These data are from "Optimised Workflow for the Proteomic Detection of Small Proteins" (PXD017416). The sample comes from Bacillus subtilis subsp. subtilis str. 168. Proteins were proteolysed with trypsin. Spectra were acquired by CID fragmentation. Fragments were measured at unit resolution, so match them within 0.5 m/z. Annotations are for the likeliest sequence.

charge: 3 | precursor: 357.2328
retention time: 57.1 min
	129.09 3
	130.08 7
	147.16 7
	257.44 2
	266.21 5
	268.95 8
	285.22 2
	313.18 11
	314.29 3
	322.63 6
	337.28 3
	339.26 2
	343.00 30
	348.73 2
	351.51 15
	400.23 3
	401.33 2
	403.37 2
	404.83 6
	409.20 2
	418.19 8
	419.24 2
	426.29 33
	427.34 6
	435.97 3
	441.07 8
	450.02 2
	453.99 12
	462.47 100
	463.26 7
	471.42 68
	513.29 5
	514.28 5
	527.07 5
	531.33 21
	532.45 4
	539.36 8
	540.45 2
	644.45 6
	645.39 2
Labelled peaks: 147.16: y1, 418.19: y3, 531.33: y4, 266.21: y4^2, 644.45: y5, 322.63: y5^2, 435.97: y7^2, 313.18: b2, 426.29: b3, 539.36: b4, 404.83: b6^2, 462.47: b7^2, 129.09: y1-H2O, 130.08: y1-NH3, 400.23: y3-H2O, 513.29: y4-H2O, 453.99: b7-NH3^2, 351.51: p-H2O^3, 419.24: y3 M+1, 427.34: b3 M+1, 532.45: y4 M+1, 540.45: b4 M+1, 645.39: y5 M+1
Suggested sequence: (carb)-RILLLRDK
Estimated confidence: fairly high, 85%
Also possible: anything else (very low, 15%)
Chemical formula: C47H88N16O12; Calculated monoisotopic mass: 1068.6768 Da; Error: -0.2 ppm; Share of listed intensity explained: 64%; Source protein: ATP-dependent Clp protease proteolytic subunit (clpP, P80244); Protein positions: 142-149; Measured neutral mass: 1068.677 Da